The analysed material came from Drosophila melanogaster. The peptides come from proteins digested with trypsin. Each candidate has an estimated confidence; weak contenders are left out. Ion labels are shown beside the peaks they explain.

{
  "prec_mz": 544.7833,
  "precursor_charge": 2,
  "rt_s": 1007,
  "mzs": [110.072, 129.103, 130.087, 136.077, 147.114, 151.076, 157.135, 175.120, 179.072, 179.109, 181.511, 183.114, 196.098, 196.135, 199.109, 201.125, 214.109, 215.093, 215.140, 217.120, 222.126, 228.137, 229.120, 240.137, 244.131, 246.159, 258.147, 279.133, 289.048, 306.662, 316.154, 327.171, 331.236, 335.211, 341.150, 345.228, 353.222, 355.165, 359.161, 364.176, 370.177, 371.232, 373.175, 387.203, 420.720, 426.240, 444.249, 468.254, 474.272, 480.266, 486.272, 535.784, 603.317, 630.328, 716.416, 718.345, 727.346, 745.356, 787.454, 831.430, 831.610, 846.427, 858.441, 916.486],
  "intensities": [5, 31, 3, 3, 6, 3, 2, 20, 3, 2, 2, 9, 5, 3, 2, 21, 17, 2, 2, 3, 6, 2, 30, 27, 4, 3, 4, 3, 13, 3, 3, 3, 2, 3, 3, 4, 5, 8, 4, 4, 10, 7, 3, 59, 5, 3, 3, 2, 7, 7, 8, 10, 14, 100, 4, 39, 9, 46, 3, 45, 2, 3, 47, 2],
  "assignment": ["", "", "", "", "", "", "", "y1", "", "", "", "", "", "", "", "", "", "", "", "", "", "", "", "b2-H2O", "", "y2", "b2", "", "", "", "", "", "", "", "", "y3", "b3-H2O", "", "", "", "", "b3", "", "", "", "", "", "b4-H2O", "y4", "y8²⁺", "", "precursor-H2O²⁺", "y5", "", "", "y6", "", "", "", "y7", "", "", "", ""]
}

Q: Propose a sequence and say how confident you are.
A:
- EKIDEEVAR (prob. 99%)

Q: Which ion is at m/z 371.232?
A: At m/z 371.232: b3, corresponding to the first 3 residues (EKI), charge 1+.

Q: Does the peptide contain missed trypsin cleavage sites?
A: 1 altogether: after K2.